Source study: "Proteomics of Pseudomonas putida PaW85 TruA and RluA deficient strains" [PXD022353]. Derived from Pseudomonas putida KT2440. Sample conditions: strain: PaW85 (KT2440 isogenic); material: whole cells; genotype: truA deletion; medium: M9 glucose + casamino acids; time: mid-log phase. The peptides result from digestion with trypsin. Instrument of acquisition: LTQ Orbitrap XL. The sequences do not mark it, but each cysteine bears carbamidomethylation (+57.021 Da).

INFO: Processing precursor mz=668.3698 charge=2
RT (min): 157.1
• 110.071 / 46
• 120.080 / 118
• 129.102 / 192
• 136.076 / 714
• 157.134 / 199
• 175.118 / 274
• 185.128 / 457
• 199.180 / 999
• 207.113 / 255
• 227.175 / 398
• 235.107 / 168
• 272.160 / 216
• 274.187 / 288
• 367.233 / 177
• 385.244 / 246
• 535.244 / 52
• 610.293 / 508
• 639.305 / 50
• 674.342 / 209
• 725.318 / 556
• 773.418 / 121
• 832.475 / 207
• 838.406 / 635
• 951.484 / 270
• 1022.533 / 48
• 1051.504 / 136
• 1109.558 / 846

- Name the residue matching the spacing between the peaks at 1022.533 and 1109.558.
  Measured gap 87.025 versus residue mass 87.032: a match to serine (S).

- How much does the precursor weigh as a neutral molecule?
  1334.725 Da; that is (m/z − 1.00728) times 2.

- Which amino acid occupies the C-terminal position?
  Arginine, i.e. R.

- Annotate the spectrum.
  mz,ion
175.118,y1 +R
610.293,y6
725.318,y7 +D
838.406,y8 +L
951.484,y9 +L
1022.533,y10 +A
1109.558,y11 +S
227.175,b2 +LI
385.244,b4 +SA
367.233,b4-H2O
199.180,a2
157.134,int. AL-CO
185.128,int. AL
272.160,int. ISA
136.076,imm(Y)

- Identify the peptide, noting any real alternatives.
  #1 LISALLDGGYSAR (very high)

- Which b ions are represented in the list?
  b2 and b4.